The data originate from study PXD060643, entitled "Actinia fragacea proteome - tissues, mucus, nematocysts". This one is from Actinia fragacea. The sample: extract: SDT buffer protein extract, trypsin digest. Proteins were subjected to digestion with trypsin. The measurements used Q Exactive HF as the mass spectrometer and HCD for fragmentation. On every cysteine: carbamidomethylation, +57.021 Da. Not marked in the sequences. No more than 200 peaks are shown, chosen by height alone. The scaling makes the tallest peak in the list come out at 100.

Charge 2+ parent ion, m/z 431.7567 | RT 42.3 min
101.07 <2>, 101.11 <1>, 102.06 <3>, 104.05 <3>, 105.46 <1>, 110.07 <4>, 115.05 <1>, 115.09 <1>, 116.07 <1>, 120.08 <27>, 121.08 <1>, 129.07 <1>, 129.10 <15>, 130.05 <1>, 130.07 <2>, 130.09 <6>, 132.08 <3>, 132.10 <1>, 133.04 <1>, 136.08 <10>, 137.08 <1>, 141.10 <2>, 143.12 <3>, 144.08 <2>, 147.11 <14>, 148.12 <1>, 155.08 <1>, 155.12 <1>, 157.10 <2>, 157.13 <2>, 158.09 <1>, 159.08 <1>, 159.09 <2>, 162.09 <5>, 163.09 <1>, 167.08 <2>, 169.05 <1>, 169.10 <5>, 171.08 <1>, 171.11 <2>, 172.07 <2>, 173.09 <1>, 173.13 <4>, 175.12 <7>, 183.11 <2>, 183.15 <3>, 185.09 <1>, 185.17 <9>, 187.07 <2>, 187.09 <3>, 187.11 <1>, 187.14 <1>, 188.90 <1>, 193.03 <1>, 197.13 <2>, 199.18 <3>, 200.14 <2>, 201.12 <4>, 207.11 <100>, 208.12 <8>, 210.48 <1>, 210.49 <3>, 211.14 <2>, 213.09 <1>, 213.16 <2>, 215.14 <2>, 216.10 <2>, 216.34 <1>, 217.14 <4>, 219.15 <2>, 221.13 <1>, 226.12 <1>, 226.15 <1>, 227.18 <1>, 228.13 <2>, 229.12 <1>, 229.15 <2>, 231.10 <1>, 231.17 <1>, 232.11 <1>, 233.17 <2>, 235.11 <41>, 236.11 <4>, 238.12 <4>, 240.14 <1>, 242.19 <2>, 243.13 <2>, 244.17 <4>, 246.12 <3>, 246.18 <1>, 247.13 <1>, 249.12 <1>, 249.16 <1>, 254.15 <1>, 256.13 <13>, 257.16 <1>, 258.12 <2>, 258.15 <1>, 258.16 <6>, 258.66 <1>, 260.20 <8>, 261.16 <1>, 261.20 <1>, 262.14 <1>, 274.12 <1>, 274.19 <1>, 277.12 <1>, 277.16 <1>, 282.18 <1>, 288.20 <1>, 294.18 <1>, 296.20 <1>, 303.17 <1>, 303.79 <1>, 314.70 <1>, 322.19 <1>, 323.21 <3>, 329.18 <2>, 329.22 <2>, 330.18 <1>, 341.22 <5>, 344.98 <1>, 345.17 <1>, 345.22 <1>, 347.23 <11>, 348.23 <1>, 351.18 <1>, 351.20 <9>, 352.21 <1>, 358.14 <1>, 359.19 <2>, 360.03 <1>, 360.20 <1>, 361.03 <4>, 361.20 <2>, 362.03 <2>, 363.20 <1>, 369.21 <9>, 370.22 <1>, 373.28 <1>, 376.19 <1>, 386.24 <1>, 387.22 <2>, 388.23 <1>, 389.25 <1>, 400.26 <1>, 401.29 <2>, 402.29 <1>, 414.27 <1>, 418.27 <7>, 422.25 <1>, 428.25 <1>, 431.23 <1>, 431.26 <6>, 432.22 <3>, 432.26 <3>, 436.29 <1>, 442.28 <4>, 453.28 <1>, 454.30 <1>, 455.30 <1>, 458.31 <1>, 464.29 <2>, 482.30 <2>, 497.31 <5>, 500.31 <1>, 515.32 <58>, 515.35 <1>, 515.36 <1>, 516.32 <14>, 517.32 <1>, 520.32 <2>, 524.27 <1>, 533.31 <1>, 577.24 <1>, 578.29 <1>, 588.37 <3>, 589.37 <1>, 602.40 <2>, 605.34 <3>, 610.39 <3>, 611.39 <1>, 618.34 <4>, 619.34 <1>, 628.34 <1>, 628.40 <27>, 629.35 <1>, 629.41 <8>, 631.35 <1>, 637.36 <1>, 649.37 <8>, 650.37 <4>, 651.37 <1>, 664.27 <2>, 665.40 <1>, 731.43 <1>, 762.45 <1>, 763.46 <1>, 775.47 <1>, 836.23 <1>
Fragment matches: a2 = 207.11, y5 = 515.32, b2 = 235.11, imm. F = 120.08, y6 = 628.40, y1-H2O = 129.10, y1 = 147.11, y5 13C = 516.32, int PAS = 256.13, y3 = 347.23, int LPAS = 369.21, y2 = 260.20, a2 13C = 208.12, y6 13C = 629.41, y4 = 418.27, y5 2+ = 258.16, y1-NH3 = 130.09, int PA = 169.10, y5-H2O = 497.31, b2 13C = 236.11, int PAS-H2O = 238.12, y4-NH3 2+ = 201.12, y6-H2O = 610.39, int LP-CO = 183.15, int PA-CO = 141.10, int FL-CO = 233.17, int LP = 211.14, y3-H2O = 329.22, y2-H2O = 242.19, imm. F 13C = 121.08, y2 13C = 261.20, int LPAS 13C = 370.22, y5-H2O 2+ = 249.16, int FL = 261.16, y1 13C = 148.12, y5 2+ 13C = 258.66, y7 = 775.47, y3 13C = 348.23, int LPA = 282.18, int AS = 159.08, y6 2+ = 314.70, y4-H2O = 400.26, imm. K = 101.11, y5 13C2 = 517.32, y6-H2O 13C = 611.39
Call: SFLPASLK
Match probability: 99%
Competing matches: none
PTMs: none
Elemental formula: C41H67N9O11
Calculated monoisotopic mass: 861.4960 Da
Explained intensity: 61%
Backbone bonds with an ion: 7 of 7
Order not fixed by the main ion series: none